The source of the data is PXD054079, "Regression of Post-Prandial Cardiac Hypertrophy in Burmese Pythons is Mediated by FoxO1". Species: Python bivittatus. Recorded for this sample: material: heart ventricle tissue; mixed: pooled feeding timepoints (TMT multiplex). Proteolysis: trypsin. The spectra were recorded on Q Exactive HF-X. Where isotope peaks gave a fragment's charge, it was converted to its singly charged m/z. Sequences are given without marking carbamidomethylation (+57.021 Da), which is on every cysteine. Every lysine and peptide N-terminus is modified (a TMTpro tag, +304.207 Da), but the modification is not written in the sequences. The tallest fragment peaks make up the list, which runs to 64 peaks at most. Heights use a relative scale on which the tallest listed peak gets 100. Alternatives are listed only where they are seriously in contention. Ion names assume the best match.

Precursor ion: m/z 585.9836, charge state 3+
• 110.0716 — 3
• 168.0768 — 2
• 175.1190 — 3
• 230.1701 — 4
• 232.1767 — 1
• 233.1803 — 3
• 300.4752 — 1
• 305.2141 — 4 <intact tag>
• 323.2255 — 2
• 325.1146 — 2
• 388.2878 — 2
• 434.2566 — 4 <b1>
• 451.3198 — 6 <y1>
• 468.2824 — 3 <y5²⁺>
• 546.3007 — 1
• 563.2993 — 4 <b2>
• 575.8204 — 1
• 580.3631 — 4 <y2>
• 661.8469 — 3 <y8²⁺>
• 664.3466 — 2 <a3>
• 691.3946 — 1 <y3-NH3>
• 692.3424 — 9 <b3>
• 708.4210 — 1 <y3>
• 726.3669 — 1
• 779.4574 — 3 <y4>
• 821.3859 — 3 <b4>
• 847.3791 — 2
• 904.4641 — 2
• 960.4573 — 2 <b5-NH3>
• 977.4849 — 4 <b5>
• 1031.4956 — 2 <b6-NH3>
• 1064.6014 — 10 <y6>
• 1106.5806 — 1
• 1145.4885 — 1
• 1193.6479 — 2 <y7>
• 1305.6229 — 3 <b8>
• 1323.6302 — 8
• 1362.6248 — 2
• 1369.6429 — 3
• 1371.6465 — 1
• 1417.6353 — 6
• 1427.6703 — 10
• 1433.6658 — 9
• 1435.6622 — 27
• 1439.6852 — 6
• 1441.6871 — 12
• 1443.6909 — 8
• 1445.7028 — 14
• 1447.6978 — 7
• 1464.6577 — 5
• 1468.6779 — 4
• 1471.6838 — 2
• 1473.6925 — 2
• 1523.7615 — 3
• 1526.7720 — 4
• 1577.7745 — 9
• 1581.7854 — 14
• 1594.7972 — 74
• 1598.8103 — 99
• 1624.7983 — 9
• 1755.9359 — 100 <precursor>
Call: EEEERAQEK
Assignment confidence: very likely
Molecular formula: C61[13C]14H124N16[15N]4O27
Theoretical neutral mass: 1754.9296 Da
Bonds covered: 8 of 8
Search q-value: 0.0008
Residues the ladder does not order: none